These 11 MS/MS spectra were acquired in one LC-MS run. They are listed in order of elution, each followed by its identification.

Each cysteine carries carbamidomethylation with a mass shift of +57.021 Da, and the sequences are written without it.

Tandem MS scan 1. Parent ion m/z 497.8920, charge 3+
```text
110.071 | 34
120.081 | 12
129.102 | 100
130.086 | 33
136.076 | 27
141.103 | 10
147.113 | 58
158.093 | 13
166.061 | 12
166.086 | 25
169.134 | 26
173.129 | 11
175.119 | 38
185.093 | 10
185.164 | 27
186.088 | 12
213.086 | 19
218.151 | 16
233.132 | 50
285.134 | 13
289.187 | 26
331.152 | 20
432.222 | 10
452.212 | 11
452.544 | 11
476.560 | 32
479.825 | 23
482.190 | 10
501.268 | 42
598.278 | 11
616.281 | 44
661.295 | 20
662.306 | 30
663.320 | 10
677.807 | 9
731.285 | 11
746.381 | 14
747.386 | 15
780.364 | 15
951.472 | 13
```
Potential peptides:
* M(ox)LGGDEEKDPDAAK (strong)
Molecular formula: C60H98N16O26S; Calculated monoisotopic mass: 1490.6559 Da; Explained intensity: 45%
Peak labels: [(147.11, "y1+"), (218.15, "y2+"), (289.19, "y3+"), (501.27, "y5+"), (616.28, "y12++"), (129.10, "y1-H2O+"), (130.09, "y1-NH3+"), (598.28, "y6-H2O+"), (233.13, "a2+"), (476.56, "p-CH4SO+++")]

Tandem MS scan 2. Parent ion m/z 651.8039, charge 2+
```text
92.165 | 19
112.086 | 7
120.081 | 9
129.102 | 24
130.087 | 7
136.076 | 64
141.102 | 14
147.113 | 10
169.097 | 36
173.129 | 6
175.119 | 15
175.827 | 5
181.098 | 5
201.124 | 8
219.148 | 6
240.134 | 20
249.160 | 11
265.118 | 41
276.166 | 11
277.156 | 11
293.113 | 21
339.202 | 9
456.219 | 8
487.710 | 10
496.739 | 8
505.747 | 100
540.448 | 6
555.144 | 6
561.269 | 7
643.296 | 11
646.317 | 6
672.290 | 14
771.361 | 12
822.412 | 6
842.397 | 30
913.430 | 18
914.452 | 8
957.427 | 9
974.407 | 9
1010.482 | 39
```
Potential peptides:
* YEPAAVSEHGDK (very strong)
Molecular formula: C56H83N15O21; Calculated monoisotopic mass: 1301.5888 Da; Explained intensity: 74%
Peak labels: [(147.11, "y1+"), (456.22, "y4+"), (672.29, "y6+"), (771.36, "y7+"), (842.40, "y8+"), (913.43, "y9+"), (1010.48, "y10+"), (505.75, "y10++"), (293.11, "b2+"), (129.10, "y1-H2O+"), (130.09, "y1-NH3+"), (496.74, "y10-H2O++"), (561.27, "y11-H2O++"), (265.12, "a2+"), (643.30, "p-NH3++"), (141.10, "int PA-CO"), (169.10, "int PA"), (240.13, "int PAA"), (339.20, "int PAAV"), (136.08, "immonium Y")]

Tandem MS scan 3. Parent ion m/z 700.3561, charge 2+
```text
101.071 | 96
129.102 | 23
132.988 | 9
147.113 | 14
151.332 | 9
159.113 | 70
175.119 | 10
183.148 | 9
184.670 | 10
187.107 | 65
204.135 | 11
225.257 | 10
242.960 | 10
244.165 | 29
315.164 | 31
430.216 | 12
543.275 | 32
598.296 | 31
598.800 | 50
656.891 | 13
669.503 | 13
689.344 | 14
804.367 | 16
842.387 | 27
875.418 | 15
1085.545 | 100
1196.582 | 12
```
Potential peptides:
* SVQPLADDDSKPK (very strong)
Molecular formula: C59H98N16O23; Calculated monoisotopic mass: 1398.6991 Da; Explained intensity: 72%
Peak labels: [(147.11, "y1+"), (244.17, "y2+"), (689.34, "y6+"), (804.37, "y7+"), (1085.55, "y10+"), (543.28, "y10++"), (187.11, "b2+"), (315.16, "b3+"), (129.10, "y1-H2O+"), (1196.58, "y11-NH3+"), (598.30, "y11-H2O++"), (159.11, "a2+"), (101.07, "immonium Q")]

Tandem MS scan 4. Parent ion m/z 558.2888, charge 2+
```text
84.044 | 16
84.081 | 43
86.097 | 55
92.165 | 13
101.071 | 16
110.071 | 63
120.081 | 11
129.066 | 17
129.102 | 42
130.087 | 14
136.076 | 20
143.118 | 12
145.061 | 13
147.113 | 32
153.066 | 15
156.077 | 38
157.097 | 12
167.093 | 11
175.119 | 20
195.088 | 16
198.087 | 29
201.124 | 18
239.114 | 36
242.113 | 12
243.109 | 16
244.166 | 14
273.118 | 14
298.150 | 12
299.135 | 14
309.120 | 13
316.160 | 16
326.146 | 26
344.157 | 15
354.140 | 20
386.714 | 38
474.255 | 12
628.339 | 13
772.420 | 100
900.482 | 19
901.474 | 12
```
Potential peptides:
* GSAGAPSVENVK (strong)
Molecular formula: C46H78N14O18; Calculated monoisotopic mass: 1114.5619 Da; Explained intensity: 45%
Peak labels: [(147.11, "y1+"), (772.42, "y7+"), (386.71, "y7++"), (900.48, "y9+"), (145.06, "b2+"), (273.12, "b4+"), (344.16, "b5+"), (129.10, "y1-H2O+"), (130.09, "y1-NH3+"), (198.09, "b3-H2O+"), (326.15, "b5-H2O+"), (316.16, "a5+"), (84.04, "immonium E-H2O"), (84.08, "immonium K-NH3")]

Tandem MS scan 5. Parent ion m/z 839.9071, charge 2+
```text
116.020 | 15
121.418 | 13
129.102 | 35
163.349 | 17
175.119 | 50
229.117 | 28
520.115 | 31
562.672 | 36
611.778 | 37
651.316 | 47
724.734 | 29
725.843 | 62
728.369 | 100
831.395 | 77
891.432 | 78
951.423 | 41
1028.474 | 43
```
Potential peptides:
* IDVEGHHYGPSSPQR (strong)
Molecular formula: C72H107N23O24; Calculated monoisotopic mass: 1677.7859 Da; Explained intensity: 76%
Peak labels: [(175.12, "y1+"), (728.37, "y7+"), (891.43, "y8+"), (1028.47, "y9+"), (611.78, "y11++"), (725.84, "y13++"), (229.12, "b2+"), (651.32, "b6+"), (951.42, "b8+"), (831.40, "p-NH3++")]

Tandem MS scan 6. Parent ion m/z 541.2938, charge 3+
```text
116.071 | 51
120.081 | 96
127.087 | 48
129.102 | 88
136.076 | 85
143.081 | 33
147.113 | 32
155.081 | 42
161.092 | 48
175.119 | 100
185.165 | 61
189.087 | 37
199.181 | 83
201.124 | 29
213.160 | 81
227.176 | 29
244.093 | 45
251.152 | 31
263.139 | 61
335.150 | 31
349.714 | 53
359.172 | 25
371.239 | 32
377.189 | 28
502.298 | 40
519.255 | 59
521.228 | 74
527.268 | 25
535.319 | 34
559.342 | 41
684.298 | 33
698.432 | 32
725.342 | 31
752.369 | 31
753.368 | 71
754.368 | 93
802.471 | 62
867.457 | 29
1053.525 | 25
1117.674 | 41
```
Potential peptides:
* LLDQVNTICGHPVR (strong)
Molecular formula: C69H116N22O21S; Calculated monoisotopic mass: 1620.8406 Da; Explained intensity: 16%
Peak labels: [(175.12, "y1+"), (371.24, "y3+"), (725.34, "y6+"), (1053.53, "y9+"), (527.27, "y9++"), (227.18, "b2+"), (199.18, "a2+")]

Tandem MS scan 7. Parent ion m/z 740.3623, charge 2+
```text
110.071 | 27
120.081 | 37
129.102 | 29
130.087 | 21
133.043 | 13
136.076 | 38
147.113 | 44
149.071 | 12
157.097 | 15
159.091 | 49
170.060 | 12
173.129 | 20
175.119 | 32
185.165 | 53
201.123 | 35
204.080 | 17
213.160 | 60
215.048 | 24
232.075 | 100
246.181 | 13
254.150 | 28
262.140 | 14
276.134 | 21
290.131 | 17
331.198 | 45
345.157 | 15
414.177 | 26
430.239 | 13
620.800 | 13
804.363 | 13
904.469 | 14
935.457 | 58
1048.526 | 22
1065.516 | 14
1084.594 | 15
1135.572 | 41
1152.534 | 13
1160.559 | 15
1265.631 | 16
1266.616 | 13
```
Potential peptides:
* ACISIGNQNFEVK (strong)
Molecular formula: C63H102N18O21S; Calculated monoisotopic mass: 1478.7188 Da; Explained intensity: 39%
Peak labels: [(147.11, "y1+"), (246.18, "y2+"), (935.46, "y8+"), (1135.57, "y10+"), (232.08, "b2+"), (345.16, "b3+"), (129.10, "y1-H2O+"), (130.09, "y1-NH3+"), (414.18, "b4-H2O+"), (204.08, "a2+"), (120.08, "immonium F"), (133.04, "immonium C(cam)")]

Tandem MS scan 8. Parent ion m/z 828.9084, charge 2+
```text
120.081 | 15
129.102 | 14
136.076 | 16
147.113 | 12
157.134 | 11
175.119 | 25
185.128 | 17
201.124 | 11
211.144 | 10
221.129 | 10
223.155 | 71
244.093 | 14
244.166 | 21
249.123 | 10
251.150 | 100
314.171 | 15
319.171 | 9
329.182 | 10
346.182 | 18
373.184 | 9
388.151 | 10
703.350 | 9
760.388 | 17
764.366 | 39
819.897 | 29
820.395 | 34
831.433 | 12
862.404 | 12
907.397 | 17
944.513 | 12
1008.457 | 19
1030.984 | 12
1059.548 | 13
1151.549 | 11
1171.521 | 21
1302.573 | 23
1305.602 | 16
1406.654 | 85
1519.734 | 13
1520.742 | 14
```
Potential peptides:
* HLTMDDLATALEGNR (very strong)
Molecular formula: C68H113N21O25S; Calculated monoisotopic mass: 1655.7937 Da; Explained intensity: 60%
Peak labels: [(175.12, "y1+"), (346.18, "y3+"), (760.39, "y7+"), (831.43, "y8+"), (944.51, "y9+"), (1059.55, "y10+"), (1305.60, "y12+"), (1406.65, "y13+"), (1519.73, "y14+"), (251.15, "b2+"), (223.16, "a2+"), (819.90, "p-H2O++"), (820.40, "p-NH3++"), (157.13, "int LA-CO"), (185.13, "int LA"), (314.17, "int ALE"), (1520.74, "y14+ 13C")]

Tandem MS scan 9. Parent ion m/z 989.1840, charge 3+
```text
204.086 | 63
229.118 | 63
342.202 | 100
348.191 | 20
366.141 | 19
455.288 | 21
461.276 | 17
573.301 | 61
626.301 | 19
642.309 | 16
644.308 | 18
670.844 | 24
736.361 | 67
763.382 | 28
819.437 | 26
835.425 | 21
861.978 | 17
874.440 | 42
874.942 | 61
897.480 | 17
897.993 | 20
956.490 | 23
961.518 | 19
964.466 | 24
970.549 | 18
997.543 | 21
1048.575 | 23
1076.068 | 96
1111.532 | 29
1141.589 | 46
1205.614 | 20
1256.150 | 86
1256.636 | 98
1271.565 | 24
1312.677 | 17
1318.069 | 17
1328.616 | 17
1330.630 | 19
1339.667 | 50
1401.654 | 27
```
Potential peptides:
* DILITQMGTAQGVGLKPGPVPEPGAEPHR (strong)
Molecular formula: C130H213N37O40S; Calculated monoisotopic mass: 2964.5491 Da; Explained intensity: 43%
Peak labels: [(763.38, "y7+"), (1339.67, "y13+"), (819.44, "y16++"), (897.48, "y18++"), (961.52, "y19++"), (1076.07, "y22++"), (1141.59, "y23++"), (1205.61, "y24++"), (1256.15, "y25++"), (1312.68, "y26++"), (229.12, "b2+"), (342.20, "b3+"), (455.29, "b4+"), (956.49, "b9-NH3+")]

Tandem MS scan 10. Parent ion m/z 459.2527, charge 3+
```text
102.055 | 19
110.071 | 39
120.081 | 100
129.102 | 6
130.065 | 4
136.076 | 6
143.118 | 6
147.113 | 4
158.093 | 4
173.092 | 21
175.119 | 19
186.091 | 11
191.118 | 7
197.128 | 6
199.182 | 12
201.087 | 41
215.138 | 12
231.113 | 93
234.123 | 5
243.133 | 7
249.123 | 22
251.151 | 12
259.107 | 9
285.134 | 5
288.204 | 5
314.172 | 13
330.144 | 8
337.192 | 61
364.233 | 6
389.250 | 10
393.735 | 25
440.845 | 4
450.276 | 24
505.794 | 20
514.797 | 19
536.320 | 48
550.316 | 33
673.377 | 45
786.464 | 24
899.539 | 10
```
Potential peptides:
* EFAEILHFTLR (very strong)
Molecular formula: C65H98N16O17; Calculated monoisotopic mass: 1374.7296 Da; Explained intensity: 81%
Peak labels: [(175.12, "y1+"), (288.20, "y2+"), (389.25, "y3+"), (536.32, "y4+"), (673.38, "y5+"), (337.19, "y5++"), (786.46, "y6+"), (393.74, "y6++"), (899.54, "y7+"), (450.28, "y7++"), (514.80, "y8++"), (550.32, "y9++"), (158.09, "y1-NH3+"), (505.79, "y8-H2O++"), (259.11, "b2-H2O+"), (330.14, "b3-H2O+"), (102.06, "a1+"), (249.12, "a2+"), (173.09, "int AE-CO"), (197.13, "int TL-H2O"), (201.09, "int AE"), (215.14, "int TL"), (243.13, "int EI"), (251.15, "int LH"), (285.13, "int HF"), (314.17, "int AEI"), (364.23, "int ILH"), (110.07, "immonium H"), (120.08, "immonium F")]

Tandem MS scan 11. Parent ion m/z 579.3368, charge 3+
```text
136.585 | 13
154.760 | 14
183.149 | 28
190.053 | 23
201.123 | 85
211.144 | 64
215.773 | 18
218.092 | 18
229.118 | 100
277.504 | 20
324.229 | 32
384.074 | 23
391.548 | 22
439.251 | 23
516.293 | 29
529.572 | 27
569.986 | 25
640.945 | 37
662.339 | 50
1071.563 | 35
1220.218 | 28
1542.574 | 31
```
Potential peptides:
* DLLPLLPGAIAGEIESK (strong)
Molecular formula: C79H134N18O25; Calculated monoisotopic mass: 1734.9768 Da; Explained intensity: 44%
Peak labels: [(662.34, "y6+"), (1071.56, "y11+"), (229.12, "b2+"), (439.25, "b4+"), (201.12, "a2+"), (324.23, "int LLP")]

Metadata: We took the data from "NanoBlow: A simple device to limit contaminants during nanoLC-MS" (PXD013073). Sampled organism(s): Mus musculus. The study tests a simple gas-curtain device (NanoBlow) that keeps contaminant ions out of the mass spectrometer inlet during nanoLC-MS. A mouse brain tryptic digest was injected repeatedly at two peptide loads to follow contaminant build-up and peptide identifications over many injections. The sample: material: brain tryptic digest; dose: 100 ng peptide injected. Proteins were proteolysed with trypsin. Instrument: Q Exactive (fragmentation by HCD).